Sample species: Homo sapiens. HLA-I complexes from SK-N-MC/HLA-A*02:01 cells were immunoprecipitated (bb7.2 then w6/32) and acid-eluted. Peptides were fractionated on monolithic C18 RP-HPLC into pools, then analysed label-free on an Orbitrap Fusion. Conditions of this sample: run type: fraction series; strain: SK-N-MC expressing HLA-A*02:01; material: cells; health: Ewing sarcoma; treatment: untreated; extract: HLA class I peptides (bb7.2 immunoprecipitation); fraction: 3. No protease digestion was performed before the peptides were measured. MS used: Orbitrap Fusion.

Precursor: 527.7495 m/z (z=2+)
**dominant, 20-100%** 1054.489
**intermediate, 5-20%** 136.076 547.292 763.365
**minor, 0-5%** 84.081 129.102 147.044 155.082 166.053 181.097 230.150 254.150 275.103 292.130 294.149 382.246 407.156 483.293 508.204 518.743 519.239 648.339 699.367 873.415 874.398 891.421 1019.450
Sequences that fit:
  YQDTPGVKM[+15.9949] | 99%
Mods: oxidation on M9 | Elemental formula: C45H71N11O16S | Cleavages seen: 6 of 8 | Species: Homo sapiens | Measured neutral mass: 1053.484 Da
Marked peaks:
84.081 imm K-17
136.076 imm Y
166.053 y1
230.150 y2-64
254.150 PGV internal
275.103 b2-17
292.130 b2
294.149 y2
382.246 PGVK internal
407.156 b3
483.293 y5-64
508.204 b4
518.743 prec-18^2
519.239 prec-17^2
547.292 y5
648.339 y6
699.367 y7-64
763.365 y7
873.415 y8-18
874.398 y8-17
891.421 y8
1054.489 prec